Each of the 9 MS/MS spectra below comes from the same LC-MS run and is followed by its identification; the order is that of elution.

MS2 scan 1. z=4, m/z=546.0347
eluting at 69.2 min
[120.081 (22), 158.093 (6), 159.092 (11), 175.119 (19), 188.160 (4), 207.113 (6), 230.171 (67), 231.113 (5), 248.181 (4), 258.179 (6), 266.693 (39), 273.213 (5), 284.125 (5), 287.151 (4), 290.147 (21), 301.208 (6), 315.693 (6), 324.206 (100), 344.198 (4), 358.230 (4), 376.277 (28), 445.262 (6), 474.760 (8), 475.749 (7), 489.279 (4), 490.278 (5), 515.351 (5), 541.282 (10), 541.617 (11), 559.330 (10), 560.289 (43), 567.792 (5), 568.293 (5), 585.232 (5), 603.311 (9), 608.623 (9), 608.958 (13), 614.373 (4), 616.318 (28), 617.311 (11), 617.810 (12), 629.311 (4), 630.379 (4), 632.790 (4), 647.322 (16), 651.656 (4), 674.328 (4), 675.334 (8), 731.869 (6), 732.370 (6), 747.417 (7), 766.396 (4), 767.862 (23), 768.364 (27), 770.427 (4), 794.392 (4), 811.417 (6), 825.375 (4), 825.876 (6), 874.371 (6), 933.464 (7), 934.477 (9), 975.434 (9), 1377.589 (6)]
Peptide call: [TMT6plex]-AGSDSFRPGEWDDRK[TMT6plex]
Confidence: 0.99
Fragment matches:
[120.081 (22) = imm F, 158.093 (6) = unknown, 159.092 (11) = imm W, 175.119 (19) = unknown, 188.160 (4) = unknown, 207.113 (6) = unknown, 230.171 (67) = cleaved tag, 231.113 (5) = unknown, 248.181 (4) = unknown, 258.179 (6) = y2-NH3++, 266.693 (39) = y2++, 273.213 (5) = a1+, 284.125 (5) = int PGE, 287.151 (4) = unknown, 290.147 (21) = unknown, 301.208 (6) = b1+, 315.693 (6) = y3-NH3++, 324.206 (100) = y3++, 344.198 (4) = unknown, 358.230 (4) = b2+, 376.277 (28) = y1+, 445.262 (6) = b3+, 474.760 (8) = y5++, 475.749 (7) = b7++, 489.279 (4) = unknown, 490.278 (5) = unknown, 515.351 (5) = y2-NH3+, 541.282 (10) = y11+++, 541.617 (11) = y11+++ M+1, 559.330 (10) = unknown, 560.289 (43) = b4+, 567.792 (5) = y7++, 568.293 (5) = y7++ M+1, 585.232 (5) = int PGEWD, 603.311 (9) = unknown, 608.623 (9) = unknown, 608.958 (13) = unknown, 614.373 (4) = unknown, 616.318 (28) = y8++, 617.311 (11) = b10++, 617.810 (12) = b10++ M+1, 629.311 (4) = b5-H2O+, 630.379 (4) = y3-NH3+, 632.790 (4) = unknown, 647.322 (16) = b5+, 651.656 (4) = unknown, 674.328 (4) = unknown, 675.334 (8) = unknown, 731.869 (6) = unknown, 732.370 (6) = unknown, 747.417 (7) = unknown, 766.396 (4) = a6+, 767.862 (23) = b12++, 768.364 (27) = b12++ M+1, 770.427 (4) = unknown, 794.392 (4) = b6+, 811.417 (6) = y11++, 825.375 (4) = b13++, 825.876 (6) = b13++ M+1, 874.371 (6) = unknown, 933.464 (7) = b7-NH3+, 934.477 (9) = unknown, 975.434 (9) = unknown, 1377.589 (6) = unknown]

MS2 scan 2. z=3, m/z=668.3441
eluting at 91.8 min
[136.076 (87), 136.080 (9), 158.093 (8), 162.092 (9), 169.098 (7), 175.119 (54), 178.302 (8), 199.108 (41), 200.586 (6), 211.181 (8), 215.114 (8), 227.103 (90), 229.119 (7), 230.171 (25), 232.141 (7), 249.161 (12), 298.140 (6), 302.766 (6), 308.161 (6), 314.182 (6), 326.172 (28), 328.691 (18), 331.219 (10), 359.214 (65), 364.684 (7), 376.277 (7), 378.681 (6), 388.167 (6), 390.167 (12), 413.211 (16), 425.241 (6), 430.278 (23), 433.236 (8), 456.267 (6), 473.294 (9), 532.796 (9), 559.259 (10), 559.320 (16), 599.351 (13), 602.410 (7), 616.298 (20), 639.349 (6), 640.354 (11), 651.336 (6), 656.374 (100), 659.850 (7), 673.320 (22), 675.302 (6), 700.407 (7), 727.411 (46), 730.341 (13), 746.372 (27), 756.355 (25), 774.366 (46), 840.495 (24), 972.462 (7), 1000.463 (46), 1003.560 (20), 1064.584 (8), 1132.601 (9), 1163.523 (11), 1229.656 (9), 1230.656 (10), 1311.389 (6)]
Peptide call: [TMT6plex]-EPC[Carbamidomethyl]GTPEYLAPEVVGR
Confidence: 0.99
Fragment matches:
[136.076 (87) = imm Y, 136.080 (9) = unknown, 158.093 (8) = y1-NH3+, 162.092 (9) = unknown, 169.098 (7) = int AP, 175.119 (54) = y1+, 178.302 (8) = unknown, 199.108 (41) = int TP, 200.586 (6) = unknown, 211.181 (8) = unknown, 215.114 (8) = y2-NH3+, 227.103 (90) = int PE, 229.119 (7) = int EV, 230.171 (25) = cleaved tag, 232.141 (7) = y2+, 249.161 (12) = unknown, 298.140 (6) = int APE, 302.766 (6) = unknown, 308.161 (6) = int PEV-H2O, 314.182 (6) = y3-NH3+, 326.172 (28) = int PEV, 328.691 (18) = y6++, 331.219 (10) = a1+, 359.214 (65) = b1+, 364.684 (7) = unknown, 376.277 (7) = unknown, 378.681 (6) = unknown, 388.167 (6) = unknown, 390.167 (12) = int PEY, 413.211 (16) = unknown, 425.241 (6) = int PEVV, 430.278 (23) = y4+, 433.236 (8) = unknown, 456.267 (6) = b2+, 473.294 (9) = unknown, 532.796 (9) = unknown, 559.259 (10) = unknown, 559.320 (16) = y5+, 599.351 (13) = unknown, 602.410 (7) = unknown, 616.298 (20) = b3+, 639.349 (6) = y6-NH3+, 640.354 (11) = unknown, 651.336 (6) = unknown, 656.374 (100) = y6+, 659.850 (7) = unknown, 673.320 (22) = b4+, 675.302 (6) = unknown, 700.407 (7) = unknown, 727.411 (46) = y7+, 730.341 (13) = unknown, 746.372 (27) = a5+, 756.355 (25) = b5-H2O+, 774.366 (46) = b5+, 840.495 (24) = y8+, 972.462 (7) = a7+, 1000.463 (46) = b7+, 1003.560 (20) = y9+, 1064.584 (8) = unknown, 1132.601 (9) = y10+, 1163.523 (11) = b8+, 1229.656 (9) = y11+, 1230.656 (10) = y11+ M+1, 1311.389 (6) = unknown]

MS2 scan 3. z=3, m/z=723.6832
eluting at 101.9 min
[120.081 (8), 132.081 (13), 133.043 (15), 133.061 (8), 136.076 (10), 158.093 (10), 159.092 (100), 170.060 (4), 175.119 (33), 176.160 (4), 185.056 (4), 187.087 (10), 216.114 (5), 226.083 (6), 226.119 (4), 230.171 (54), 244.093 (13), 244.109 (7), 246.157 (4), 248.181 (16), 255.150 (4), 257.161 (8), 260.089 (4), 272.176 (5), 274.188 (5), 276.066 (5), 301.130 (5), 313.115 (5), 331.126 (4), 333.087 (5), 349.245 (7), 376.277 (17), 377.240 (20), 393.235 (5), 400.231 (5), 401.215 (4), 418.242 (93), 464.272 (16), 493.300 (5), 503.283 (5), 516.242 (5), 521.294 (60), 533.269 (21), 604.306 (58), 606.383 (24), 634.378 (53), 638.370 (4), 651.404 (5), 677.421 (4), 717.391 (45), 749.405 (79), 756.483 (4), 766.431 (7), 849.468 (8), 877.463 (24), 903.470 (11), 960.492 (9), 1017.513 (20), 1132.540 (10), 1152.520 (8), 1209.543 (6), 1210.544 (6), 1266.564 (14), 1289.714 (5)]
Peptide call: [TMT6plex]-FSGLDQC[Carbamidomethyl]DGGWLADGSVR
Confidence: 0.99
Fragment matches:
[120.081 (8) = imm F, 132.081 (13) = unknown, 133.043 (15) = imm C(cam), 133.061 (8) = unknown, 136.076 (10) = unknown, 158.093 (10) = y1-NH3+, 159.092 (100) = imm W, 170.060 (4) = unknown, 175.119 (33) = y1+, 176.160 (4) = unknown, 185.056 (4) = unknown, 187.087 (10) = unknown, 216.114 (5) = int GW-CO, 226.083 (6) = unknown, 226.119 (4) = unknown, 230.171 (54) = cleaved tag, 244.093 (13) = int DQ, 244.109 (7) = int GW, 246.157 (4) = unknown, 248.181 (16) = unknown, 255.150 (4) = unknown, 257.161 (8) = y2-NH3+, 260.089 (4) = int DGS, 272.176 (5) = unknown, 274.188 (5) = y2+, 276.066 (5) = int C[Carbamidomethyl]D, 301.130 (5) = int GGW, 313.115 (5) = unknown, 331.126 (4) = int ADGS, 333.087 (5) = int C[Carbamidomethyl]DG, 349.245 (7) = a1+, 376.277 (17) = unknown, 377.240 (20) = b1+, 393.235 (5) = unknown, 400.231 (5) = y4-H2O+, 401.215 (4) = y4-NH3+, 418.242 (93) = y4+, 464.272 (16) = b2+, 493.300 (5) = a3+, 503.283 (5) = b3-H2O+, 516.242 (5) = y5-NH3+, 521.294 (60) = b3+, 533.269 (21) = y5+, 604.306 (58) = y6+, 606.383 (24) = a4+, 634.378 (53) = b4+, 638.370 (4) = unknown, 651.404 (5) = unknown, 677.421 (4) = unknown, 717.391 (45) = y7+, 749.405 (79) = b5+, 756.483 (4) = unknown, 766.431 (7) = unknown, 849.468 (8) = a6+, 877.463 (24) = b6+, 903.470 (11) = y8+, 960.492 (9) = y9+, 1017.513 (20) = y10+, 1132.540 (10) = y11+, 1152.520 (8) = b8+, 1209.543 (6) = b9+, 1210.544 (6) = b9+ M+1, 1266.564 (14) = b10+, 1289.714 (5) = unknown]

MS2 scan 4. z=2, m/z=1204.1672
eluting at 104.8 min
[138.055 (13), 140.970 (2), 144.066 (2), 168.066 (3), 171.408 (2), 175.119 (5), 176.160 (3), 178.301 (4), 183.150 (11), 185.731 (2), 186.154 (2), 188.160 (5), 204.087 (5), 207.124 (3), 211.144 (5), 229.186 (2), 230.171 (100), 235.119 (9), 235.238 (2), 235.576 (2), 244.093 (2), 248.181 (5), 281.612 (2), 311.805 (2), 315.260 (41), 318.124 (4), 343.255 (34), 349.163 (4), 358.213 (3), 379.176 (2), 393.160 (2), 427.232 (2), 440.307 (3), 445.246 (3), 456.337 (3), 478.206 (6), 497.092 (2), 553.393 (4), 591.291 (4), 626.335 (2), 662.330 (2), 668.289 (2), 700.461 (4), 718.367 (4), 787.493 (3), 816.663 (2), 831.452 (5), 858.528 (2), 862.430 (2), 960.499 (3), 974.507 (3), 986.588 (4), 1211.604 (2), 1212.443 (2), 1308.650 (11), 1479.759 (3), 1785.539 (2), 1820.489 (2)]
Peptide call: [TMT6plex]-IPIFSAAGLPHNEIAAQIC[Carbamidomethyl]R
Confidence: 0.99
Fragment matches:
[138.055 (13) = unknown, 140.970 (2) = unknown, 144.066 (2) = unknown, 168.066 (3) = unknown, 171.408 (2) = unknown, 175.119 (5) = y1+, 176.160 (3) = unknown, 178.301 (4) = unknown, 183.150 (11) = unknown, 185.731 (2) = unknown, 186.154 (2) = unknown, 188.160 (5) = unknown, 204.087 (5) = unknown, 207.124 (3) = unknown, 211.144 (5) = unknown, 229.186 (2) = unknown, 230.171 (100) = cleaved tag, 235.119 (9) = unknown, 235.238 (2) = unknown, 235.576 (2) = unknown, 244.093 (2) = unknown, 248.181 (5) = unknown, 281.612 (2) = unknown, 311.805 (2) = unknown, 315.260 (41) = a1+, 318.124 (4) = y2-NH3+, 343.255 (34) = b1+, 349.163 (4) = int PHN, 358.213 (3) = int PIF, 379.176 (2) = unknown, 393.160 (2) = unknown, 427.232 (2) = unknown, 440.307 (3) = b2+, 445.246 (3) = int PIFS, 456.337 (3) = unknown, 478.206 (6) = int PHNE, 497.092 (2) = unknown, 553.393 (4) = b3+, 591.291 (4) = int PHNEI, 626.335 (2) = unknown, 662.330 (2) = int PHNEIA, 668.289 (2) = unknown, 700.461 (4) = b4+, 718.367 (4) = y6+, 787.493 (3) = b5+, 816.663 (2) = unknown, 831.452 (5) = y7+, 858.528 (2) = b6+, 862.430 (2) = unknown, 960.499 (3) = y8+, 974.507 (3) = unknown, 986.588 (4) = b8+, 1211.604 (2) = y10+, 1212.443 (2) = unknown, 1308.650 (11) = y11+, 1479.759 (3) = unknown, 1785.539 (2) = unknown, 1820.489 (2) = unknown]

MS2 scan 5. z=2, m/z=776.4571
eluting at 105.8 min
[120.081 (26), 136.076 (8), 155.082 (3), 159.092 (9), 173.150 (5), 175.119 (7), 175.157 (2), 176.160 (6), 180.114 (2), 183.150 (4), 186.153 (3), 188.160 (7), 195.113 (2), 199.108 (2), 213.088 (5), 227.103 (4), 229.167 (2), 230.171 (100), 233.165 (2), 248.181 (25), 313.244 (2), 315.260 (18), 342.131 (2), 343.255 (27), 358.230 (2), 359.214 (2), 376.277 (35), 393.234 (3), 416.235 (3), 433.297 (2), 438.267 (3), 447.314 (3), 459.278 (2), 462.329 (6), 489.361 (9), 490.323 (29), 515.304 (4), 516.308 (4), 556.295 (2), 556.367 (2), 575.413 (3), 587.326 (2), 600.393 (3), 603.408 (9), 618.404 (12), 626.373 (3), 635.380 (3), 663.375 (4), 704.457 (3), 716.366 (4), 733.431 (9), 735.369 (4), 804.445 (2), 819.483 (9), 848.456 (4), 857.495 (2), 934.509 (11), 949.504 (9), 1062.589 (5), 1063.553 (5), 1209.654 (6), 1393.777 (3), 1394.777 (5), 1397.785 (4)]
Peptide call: [TMT6plex]-LFITDDELK[TMT6plex]
Confidence: 0.99
Fragment matches:
[120.081 (26) = imm F, 136.076 (8) = unknown, 155.082 (3) = unknown, 159.092 (9) = unknown, 173.150 (5) = unknown, 175.119 (7) = unknown, 175.157 (2) = unknown, 176.160 (6) = unknown, 180.114 (2) = unknown, 183.150 (4) = unknown, 186.153 (3) = unknown, 188.160 (7) = unknown, 195.113 (2) = unknown, 199.108 (2) = unknown, 213.088 (5) = unknown, 227.103 (4) = unknown, 229.167 (2) = unknown, 230.171 (100) = cleaved tag, 233.165 (2) = unknown, 248.181 (25) = unknown, 313.244 (2) = unknown, 315.260 (18) = a1+, 342.131 (2) = unknown, 343.255 (27) = b1+, 358.230 (2) = unknown, 359.214 (2) = unknown, 376.277 (35) = y1+, 393.234 (3) = unknown, 416.235 (3) = unknown, 433.297 (2) = unknown, 438.267 (3) = unknown, 447.314 (3) = unknown, 459.278 (2) = unknown, 462.329 (6) = a2+, 489.361 (9) = y2+, 490.323 (29) = b2+, 515.304 (4) = unknown, 516.308 (4) = unknown, 556.295 (2) = unknown, 556.367 (2) = unknown, 575.413 (3) = a3+, 587.326 (2) = unknown, 600.393 (3) = y3-H2O+, 603.408 (9) = b3+, 618.404 (12) = y3+, 626.373 (3) = unknown, 635.380 (3) = unknown, 663.375 (4) = unknown, 704.457 (3) = b4+, 716.366 (4) = unknown, 733.431 (9) = y4+, 735.369 (4) = unknown, 804.445 (2) = unknown, 819.483 (9) = b5+, 848.456 (4) = y5+, 857.495 (2) = unknown, 934.509 (11) = b6+, 949.504 (9) = y6+, 1062.589 (5) = y7+, 1063.553 (5) = b7+, 1209.654 (6) = y8+, 1393.777 (3) = unknown, 1394.777 (5) = unknown, 1397.785 (4) = unknown]

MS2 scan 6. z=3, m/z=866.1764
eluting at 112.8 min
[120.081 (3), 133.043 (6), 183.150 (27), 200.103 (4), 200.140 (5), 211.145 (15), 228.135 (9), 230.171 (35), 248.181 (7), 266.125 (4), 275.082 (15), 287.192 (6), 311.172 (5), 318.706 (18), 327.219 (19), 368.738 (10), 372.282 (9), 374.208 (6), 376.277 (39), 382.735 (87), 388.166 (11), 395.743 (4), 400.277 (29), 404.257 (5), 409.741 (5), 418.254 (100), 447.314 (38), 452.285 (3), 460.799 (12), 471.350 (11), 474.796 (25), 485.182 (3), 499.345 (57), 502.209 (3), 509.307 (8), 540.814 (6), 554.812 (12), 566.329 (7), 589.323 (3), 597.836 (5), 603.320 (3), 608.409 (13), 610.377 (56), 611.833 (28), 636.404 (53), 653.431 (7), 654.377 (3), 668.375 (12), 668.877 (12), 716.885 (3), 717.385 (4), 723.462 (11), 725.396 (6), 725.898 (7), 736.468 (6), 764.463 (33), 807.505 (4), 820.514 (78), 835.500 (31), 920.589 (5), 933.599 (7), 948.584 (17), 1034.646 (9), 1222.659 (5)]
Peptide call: [TMT6plex]-GLVHQAIC[Carbamidomethyl]NLNITLPIYAK[TMT6plex]
Confidence: 0.99
Fragment matches:
[120.081 (3) = unknown, 133.043 (6) = imm C(cam), 183.150 (27) = int LP-CO, 200.103 (4) = int QA, 200.140 (5) = int NL-CO, 211.145 (15) = int LP, 228.135 (9) = int NL, 230.171 (35) = cleaved tag, 248.181 (7) = unknown, 266.125 (4) = int HQ, 275.082 (15) = int C[Carbamidomethyl]N, 287.192 (6) = b1+, 311.172 (5) = unknown, 318.706 (18) = b4++, 327.219 (19) = unknown, 368.738 (10) = unknown, 372.282 (9) = a2+, 374.208 (6) = int PIY, 376.277 (39) = y1+, 382.735 (87) = b5++, 388.166 (11) = int IC[Carbamidomethyl]N, 395.743 (4) = unknown, 400.277 (29) = b2+, 404.257 (5) = unknown, 409.741 (5) = b6-NH3++, 418.254 (100) = b6++, 447.314 (38) = y2+, 452.285 (3) = unknown, 460.799 (12) = unknown, 471.350 (11) = a3+, 474.796 (25) = b7++, 485.182 (3) = unknown, 499.345 (57) = b3+, 502.209 (3) = int C[Carbamidomethyl]NLN, 509.307 (8) = unknown, 540.814 (6) = unknown, 554.812 (12) = b8++, 566.329 (7) = unknown, 589.323 (3) = unknown, 597.836 (5) = unknown, 603.320 (3) = b9-NH3++, 608.409 (13) = a4+, 610.377 (56) = y3+, 611.833 (28) = b9++, 636.404 (53) = b4+, 653.431 (7) = unknown, 654.377 (3) = unknown, 668.375 (12) = b10++, 668.877 (12) = b10++ M+1, 716.885 (3) = b11-NH3++, 717.385 (4) = b11-NH3++ M+1, 723.462 (11) = y4+, 725.396 (6) = b11++, 725.898 (7) = b11++ M+1, 736.468 (6) = a5+, 764.463 (33) = b5+, 807.505 (4) = a6+, 820.514 (78) = y5+, 835.500 (31) = b6+, 920.589 (5) = a7+, 933.599 (7) = y6+, 948.584 (17) = b7+, 1034.646 (9) = y7+, 1222.659 (5) = b9+]

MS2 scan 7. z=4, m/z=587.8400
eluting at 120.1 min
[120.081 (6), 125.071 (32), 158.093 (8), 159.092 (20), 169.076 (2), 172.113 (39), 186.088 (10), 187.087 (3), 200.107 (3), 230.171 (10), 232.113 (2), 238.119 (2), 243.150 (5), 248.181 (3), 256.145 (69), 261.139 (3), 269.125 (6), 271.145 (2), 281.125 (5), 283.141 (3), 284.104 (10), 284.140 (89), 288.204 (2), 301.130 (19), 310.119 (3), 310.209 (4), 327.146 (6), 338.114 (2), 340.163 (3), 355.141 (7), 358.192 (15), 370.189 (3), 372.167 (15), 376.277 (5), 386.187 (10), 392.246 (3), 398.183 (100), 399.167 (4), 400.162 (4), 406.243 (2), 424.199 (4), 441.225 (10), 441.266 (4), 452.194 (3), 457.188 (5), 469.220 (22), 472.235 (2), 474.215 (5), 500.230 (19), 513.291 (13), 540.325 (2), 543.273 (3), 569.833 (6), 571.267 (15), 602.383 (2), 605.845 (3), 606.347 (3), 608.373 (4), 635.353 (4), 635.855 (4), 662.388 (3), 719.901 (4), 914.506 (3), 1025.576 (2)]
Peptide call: [TMT6plex]-RPAAWVDLMIAFESRK[TMT6plex]
Confidence: 0.90
Fragment matches:
[120.081 (6) = imm F, 125.071 (32) = unknown, 158.093 (8) = unknown, 159.092 (20) = imm W, 169.076 (2) = unknown, 172.113 (39) = unknown, 186.088 (10) = unknown, 187.087 (3) = unknown, 200.107 (3) = unknown, 230.171 (10) = cleaved tag, 232.113 (2) = unknown, 238.119 (2) = unknown, 243.150 (5) = unknown, 248.181 (3) = unknown, 256.145 (69) = unknown, 261.139 (3) = unknown, 269.125 (6) = unknown, 271.145 (2) = unknown, 281.125 (5) = unknown, 283.141 (3) = unknown, 284.104 (10) = unknown, 284.140 (89) = unknown, 288.204 (2) = unknown, 301.130 (19) = unknown, 310.119 (3) = unknown, 310.209 (4) = y3++, 327.146 (6) = unknown, 338.114 (2) = unknown, 340.163 (3) = unknown, 355.141 (7) = unknown, 358.192 (15) = unknown, 370.189 (3) = unknown, 372.167 (15) = unknown, 376.277 (5) = y1+, 386.187 (10) = unknown, 392.246 (3) = unknown, 398.183 (100) = unknown, 399.167 (4) = unknown, 400.162 (4) = unknown, 406.243 (2) = b5++, 424.199 (4) = unknown, 441.225 (10) = unknown, 441.266 (4) = unknown, 452.194 (3) = unknown, 457.188 (5) = unknown, 469.220 (22) = unknown, 472.235 (2) = unknown, 474.215 (5) = unknown, 500.230 (19) = unknown, 513.291 (13) = b7++, 540.325 (2) = y7++, 543.273 (3) = unknown, 569.833 (6) = b8++, 571.267 (15) = unknown, 602.383 (2) = y3-NH3+, 605.845 (3) = y8++, 606.347 (3) = y8++ M+1, 608.373 (4) = b4-NH3+, 635.353 (4) = b9++, 635.855 (4) = b9++ M+1, 662.388 (3) = y9++, 719.901 (4) = y10++, 914.506 (3) = unknown, 1025.576 (2) = b7+]

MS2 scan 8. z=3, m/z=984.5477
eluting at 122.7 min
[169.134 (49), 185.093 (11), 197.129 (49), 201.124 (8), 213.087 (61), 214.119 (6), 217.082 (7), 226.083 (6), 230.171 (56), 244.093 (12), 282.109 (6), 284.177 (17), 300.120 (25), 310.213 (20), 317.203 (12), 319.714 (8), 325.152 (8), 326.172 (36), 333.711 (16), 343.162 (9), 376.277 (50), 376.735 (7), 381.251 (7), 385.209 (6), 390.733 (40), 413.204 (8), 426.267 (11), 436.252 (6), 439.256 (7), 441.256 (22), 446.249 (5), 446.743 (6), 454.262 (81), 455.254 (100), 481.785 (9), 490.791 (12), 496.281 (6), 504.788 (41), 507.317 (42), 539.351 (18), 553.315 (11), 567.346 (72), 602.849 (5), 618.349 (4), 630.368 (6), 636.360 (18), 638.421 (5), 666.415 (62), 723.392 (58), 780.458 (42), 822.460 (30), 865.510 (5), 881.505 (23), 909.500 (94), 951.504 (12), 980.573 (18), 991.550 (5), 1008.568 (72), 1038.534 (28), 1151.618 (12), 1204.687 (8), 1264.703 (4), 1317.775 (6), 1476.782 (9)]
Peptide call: [TMT6plex]-SHLVNEVPVLASPDLLSEVSEMK[TMT6plex]
Confidence: 0.99
Fragment matches:
[169.134 (49) = int VP-CO, 185.093 (11) = int SP, 197.129 (49) = int VP, 201.124 (8) = int LS, 213.087 (61) = int PD, 214.119 (6) = int VN, 217.082 (7) = int SE, 226.083 (6) = int NE-H2O, 230.171 (56) = cleaved tag, 244.093 (12) = int NE, 282.109 (6) = int SPD-H2O, 284.177 (17) = b3++, 300.120 (25) = int SPD, 310.213 (20) = int PVL, 317.203 (12) = b1+, 319.714 (8) = unknown, 325.152 (8) = int VNE-H2O, 326.172 (36) = int EVP, 333.711 (16) = b4++, 343.162 (9) = int VNE, 376.277 (50) = y1+, 376.735 (7) = unknown, 381.251 (7) = int PVLA, 385.209 (6) = unknown, 390.733 (40) = b5++, 413.204 (8) = int SPDL, 426.267 (11) = a2+, 436.252 (6) = b2-H2O+, 439.256 (7) = int PDLL, 441.256 (22) = unknown, 446.249 (5) = b6-H2O++, 446.743 (6) = b6-NH3++, 454.262 (81) = b2+, 455.254 (100) = b6++, 481.785 (9) = unknown, 490.791 (12) = unknown, 496.281 (6) = unknown, 504.788 (41) = b7++, 507.317 (42) = y2+, 539.351 (18) = a3+, 553.315 (11) = b8++, 567.346 (72) = b3+, 602.849 (5) = b9++, 618.349 (4) = y3-H2O+, 630.368 (6) = unknown, 636.360 (18) = y3+, 638.421 (5) = a4+, 666.415 (62) = b4+, 723.392 (58) = y4+, 780.458 (42) = b5+, 822.460 (30) = y5+, 865.510 (5) = unknown, 881.505 (23) = a6+, 909.500 (94) = b6+, 951.504 (12) = y6+, 980.573 (18) = a7+, 991.550 (5) = b7-NH3+, 1008.568 (72) = b7+, 1038.534 (28) = y7+, 1151.618 (12) = y8+, 1204.687 (8) = b9+, 1264.703 (4) = y9+, 1317.775 (6) = b10+, 1476.782 (9) = y11+]

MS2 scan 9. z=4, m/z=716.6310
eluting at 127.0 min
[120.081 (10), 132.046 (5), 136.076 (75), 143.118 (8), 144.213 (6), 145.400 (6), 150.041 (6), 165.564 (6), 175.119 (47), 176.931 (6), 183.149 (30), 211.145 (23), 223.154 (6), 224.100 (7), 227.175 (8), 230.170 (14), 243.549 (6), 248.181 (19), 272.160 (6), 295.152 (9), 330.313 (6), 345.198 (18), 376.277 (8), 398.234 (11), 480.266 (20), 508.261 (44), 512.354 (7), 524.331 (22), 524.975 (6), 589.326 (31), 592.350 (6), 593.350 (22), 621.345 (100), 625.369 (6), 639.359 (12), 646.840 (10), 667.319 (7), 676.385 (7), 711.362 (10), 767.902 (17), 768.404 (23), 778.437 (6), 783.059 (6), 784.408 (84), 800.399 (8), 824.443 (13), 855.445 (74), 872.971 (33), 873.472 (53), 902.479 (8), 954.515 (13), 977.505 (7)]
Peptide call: [TMT6plex]-DYIYAVTPLLEDALM[Oxidation]DRDLVHR
Confidence: 0.90
Fragment matches:
[120.081 (10) = unknown, 132.046 (5) = unknown, 136.076 (75) = imm Y, 143.118 (8) = unknown, 144.213 (6) = unknown, 145.400 (6) = unknown, 150.041 (6) = unknown, 165.564 (6) = unknown, 175.119 (47) = y1+, 176.931 (6) = unknown, 183.149 (30) = int PL-CO, 211.145 (23) = int PL, 223.154 (6) = unknown, 224.100 (7) = unknown, 227.175 (8) = int LL, 230.170 (14) = cleaved tag, 243.549 (6) = unknown, 248.181 (19) = unknown, 272.160 (6) = int AVT, 295.152 (9) = y2-NH3+, 330.313 (6) = unknown, 345.198 (18) = b1+, 376.277 (8) = unknown, 398.234 (11) = y6++, 480.266 (20) = a2+, 508.261 (44) = b2+, 512.354 (7) = unknown, 524.331 (22) = y4+, 524.975 (6) = unknown, 589.326 (31) = unknown, 592.350 (6) = unknown, 593.350 (22) = a3+, 621.345 (100) = b3+, 625.369 (6) = unknown, 639.359 (12) = y5+, 646.840 (10) = unknown, 667.319 (7) = unknown, 676.385 (7) = unknown, 711.362 (10) = unknown, 767.902 (17) = unknown, 768.404 (23) = unknown, 778.437 (6) = y6-NH3+, 783.059 (6) = unknown, 784.408 (84) = b4+, 800.399 (8) = unknown, 824.443 (13) = unknown, 855.445 (74) = b5+, 872.971 (33) = unknown, 873.472 (53) = unknown, 902.479 (8) = unknown, 954.515 (13) = b6+, 977.505 (7) = unknown]

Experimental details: The material is from Mus musculus. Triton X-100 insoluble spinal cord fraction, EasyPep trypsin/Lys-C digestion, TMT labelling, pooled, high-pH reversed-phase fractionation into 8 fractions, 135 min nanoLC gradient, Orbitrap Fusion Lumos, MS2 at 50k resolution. The sample: material: spinal cord, Triton X-100 insoluble fraction; extract: 0.5% Triton X-100 insoluble fraction. Enzymatic digestion was performed using trypsin. Spectra were acquired on Orbitrap Fusion Lumos.